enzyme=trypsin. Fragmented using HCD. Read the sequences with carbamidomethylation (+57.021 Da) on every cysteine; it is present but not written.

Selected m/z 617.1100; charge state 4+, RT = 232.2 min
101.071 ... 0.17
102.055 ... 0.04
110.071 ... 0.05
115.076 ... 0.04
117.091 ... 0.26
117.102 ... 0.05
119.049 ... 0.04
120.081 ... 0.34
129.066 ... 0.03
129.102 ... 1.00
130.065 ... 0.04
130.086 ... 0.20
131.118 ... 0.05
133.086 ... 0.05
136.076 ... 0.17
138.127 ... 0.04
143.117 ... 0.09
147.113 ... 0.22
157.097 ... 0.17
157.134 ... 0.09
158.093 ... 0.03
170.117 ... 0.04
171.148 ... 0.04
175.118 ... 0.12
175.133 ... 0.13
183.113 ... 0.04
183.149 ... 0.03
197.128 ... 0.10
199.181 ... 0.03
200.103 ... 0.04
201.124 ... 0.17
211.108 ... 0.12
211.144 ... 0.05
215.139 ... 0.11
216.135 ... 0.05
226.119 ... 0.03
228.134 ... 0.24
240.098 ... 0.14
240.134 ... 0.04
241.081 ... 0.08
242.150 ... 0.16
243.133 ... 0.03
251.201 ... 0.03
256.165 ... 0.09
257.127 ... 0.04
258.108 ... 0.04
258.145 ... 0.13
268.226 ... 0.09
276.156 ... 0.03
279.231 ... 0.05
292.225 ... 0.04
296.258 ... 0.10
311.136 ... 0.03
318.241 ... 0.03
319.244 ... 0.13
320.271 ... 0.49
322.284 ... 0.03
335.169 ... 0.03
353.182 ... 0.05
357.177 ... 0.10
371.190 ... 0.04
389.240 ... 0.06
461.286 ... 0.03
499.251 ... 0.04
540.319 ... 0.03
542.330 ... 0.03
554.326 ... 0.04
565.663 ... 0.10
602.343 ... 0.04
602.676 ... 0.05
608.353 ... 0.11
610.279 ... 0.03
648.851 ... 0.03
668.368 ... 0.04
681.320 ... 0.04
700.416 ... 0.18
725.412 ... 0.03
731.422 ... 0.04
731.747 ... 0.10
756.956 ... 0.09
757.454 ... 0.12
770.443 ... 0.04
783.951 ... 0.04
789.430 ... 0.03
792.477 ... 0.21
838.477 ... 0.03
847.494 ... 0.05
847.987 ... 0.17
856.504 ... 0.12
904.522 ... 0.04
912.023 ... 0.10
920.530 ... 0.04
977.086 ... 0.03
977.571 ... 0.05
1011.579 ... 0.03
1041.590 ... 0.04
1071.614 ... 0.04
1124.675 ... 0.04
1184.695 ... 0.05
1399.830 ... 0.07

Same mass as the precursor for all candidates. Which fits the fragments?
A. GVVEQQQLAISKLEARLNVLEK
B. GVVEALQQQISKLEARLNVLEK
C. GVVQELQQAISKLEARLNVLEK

GVVQELQQAISKLEARLNVLEK (C). Matched b and y ion counts: 14 for A, 12 for B and 17 for C.

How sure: near certain
Matched peaks:
129.102,a2
147.113,y1
792.477,y14++
130.086,y1-NH3
700.416,y12++
157.097,b2
847.987,y15-NH3++
101.071,Q immonium
258.145,y2-H2O
757.454,y13++ M+1
856.504,y15++
912.023,y16-NH3++
357.177,internal-VQE
256.165,b3
756.956,y13++
1399.830,y12
389.240,y3
1184.695,y10
847.494,y15-H2O++
353.182,internal-QEL-H2O
102.055,E immonium
920.530,y16++
1071.614,y9
499.251,internal-QELQ
602.343,y5
371.190,internal-QEL
770.443,y20+++
1041.590,y18++
276.156,y2
977.086,y17++
789.430,b15-NH3++